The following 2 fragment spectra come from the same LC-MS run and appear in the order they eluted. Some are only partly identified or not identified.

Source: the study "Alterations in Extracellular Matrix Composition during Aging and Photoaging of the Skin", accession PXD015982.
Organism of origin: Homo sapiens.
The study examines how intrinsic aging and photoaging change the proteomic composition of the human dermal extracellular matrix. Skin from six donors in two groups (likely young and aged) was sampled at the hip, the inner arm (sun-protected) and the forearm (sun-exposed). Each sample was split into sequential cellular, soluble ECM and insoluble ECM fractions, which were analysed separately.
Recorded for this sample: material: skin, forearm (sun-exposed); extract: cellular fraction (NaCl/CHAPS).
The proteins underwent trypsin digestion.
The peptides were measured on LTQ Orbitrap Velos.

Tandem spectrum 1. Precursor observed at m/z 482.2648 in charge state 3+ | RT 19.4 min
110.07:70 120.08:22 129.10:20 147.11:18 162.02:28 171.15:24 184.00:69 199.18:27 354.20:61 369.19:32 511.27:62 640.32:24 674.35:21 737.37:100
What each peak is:
imm(F): 120.08
y1-H2O: 129.10
y1: 147.11
b6++: 369.19
b9++: 511.27
b6: 737.37
Call: KGM[Oxidation]FRTVGQLYK selected as M+1 (0.30) / something else (0.70)

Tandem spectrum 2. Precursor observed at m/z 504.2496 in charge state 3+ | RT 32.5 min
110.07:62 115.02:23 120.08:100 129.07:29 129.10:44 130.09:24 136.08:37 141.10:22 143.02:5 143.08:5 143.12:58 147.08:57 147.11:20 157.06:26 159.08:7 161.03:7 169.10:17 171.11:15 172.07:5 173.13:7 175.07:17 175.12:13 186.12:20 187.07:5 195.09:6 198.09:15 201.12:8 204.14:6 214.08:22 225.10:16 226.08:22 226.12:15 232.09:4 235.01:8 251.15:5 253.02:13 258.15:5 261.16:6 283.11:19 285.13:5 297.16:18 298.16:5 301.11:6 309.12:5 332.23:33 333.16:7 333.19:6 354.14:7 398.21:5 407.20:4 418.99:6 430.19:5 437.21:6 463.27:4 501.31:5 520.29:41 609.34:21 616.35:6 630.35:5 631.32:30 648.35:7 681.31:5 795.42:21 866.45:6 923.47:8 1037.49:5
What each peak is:
imm(F): 120.08
y1-H2O: 129.10
y1-NH3: 130.09
a2: 147.08
y1: 147.11
b2-H2O: 157.06
b2: 175.07
b3-H2O: 214.08
b3: 232.09
internal SGI: 258.15
internal ENG-H2O: 283.11
internal ENG: 301.11
y2: 332.23
internal FQG: 333.16
y6++: 398.21
y3: 463.27
y4: 520.29
y5-NH3: 631.32
y5: 648.35
y6: 795.42
y7: 866.45
y8: 923.47
Call: SSGIENGAFQGMK[Carbamidomethyl]K (0.75) / something else (0.25)